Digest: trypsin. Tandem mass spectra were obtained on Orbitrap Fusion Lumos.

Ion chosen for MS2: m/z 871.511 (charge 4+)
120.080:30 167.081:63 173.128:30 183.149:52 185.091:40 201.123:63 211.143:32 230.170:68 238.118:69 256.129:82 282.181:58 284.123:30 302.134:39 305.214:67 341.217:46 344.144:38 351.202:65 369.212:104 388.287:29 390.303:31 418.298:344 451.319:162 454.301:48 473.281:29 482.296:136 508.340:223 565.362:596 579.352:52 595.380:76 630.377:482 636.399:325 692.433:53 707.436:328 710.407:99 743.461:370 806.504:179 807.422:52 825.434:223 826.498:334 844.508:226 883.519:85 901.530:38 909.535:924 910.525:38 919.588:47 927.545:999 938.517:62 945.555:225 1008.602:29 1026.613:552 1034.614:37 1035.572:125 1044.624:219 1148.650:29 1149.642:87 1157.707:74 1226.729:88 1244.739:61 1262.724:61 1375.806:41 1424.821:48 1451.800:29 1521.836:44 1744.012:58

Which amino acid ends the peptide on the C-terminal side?
K, lysine.

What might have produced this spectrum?
[TMTpro]-LPDLTTVISVDAPLPGTLLLDDIVAAGGK[TMTpro]
Estimated confidence: 99%
Lower-ranked matches: -

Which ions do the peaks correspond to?
* 451.32 = y1
* 508.34 = y2
* 565.36 = y3
* 636.40 = y4
* 707.44 = y5
* 806.50 = y6
* 919.59 = y7
* 1034.61 = y8
* 1149.64 = y9
* 1262.72 = y10
* 1375.81 = y11
* 1744.01 = y15
* 418.30 = b1
* 630.38 = b3
* 743.46 = b4
* 844.51 = b5
* 945.56 = b6
* 1044.62 = b7
* 1157.71 = b8
* 1244.74 = b9
* 826.50 = b5-H2O
* 927.55 = b6-H2O
* 1026.61 = b7-H2O
* 1226.73 = b9-H2O
* 390.30 = a1
* 173.13 = TV-CO internal
* 183.15 = PL-CO internal
* 201.12 = TV internal
* 211.14 = PL internal
* 238.12 = PGT-H2O internal
* 256.13 = PGT internal
* 282.18 = APL internal
* 284.12 = DAP internal
* 302.13 = SVD internal
* 344.14 = LDD internal
* 369.21 = LPGT internal
* 482.30 = PGTLL internal
* 579.35 = PLPGTL internal
* 595.38 = PGTLLL internal
* 305.21 = tag ion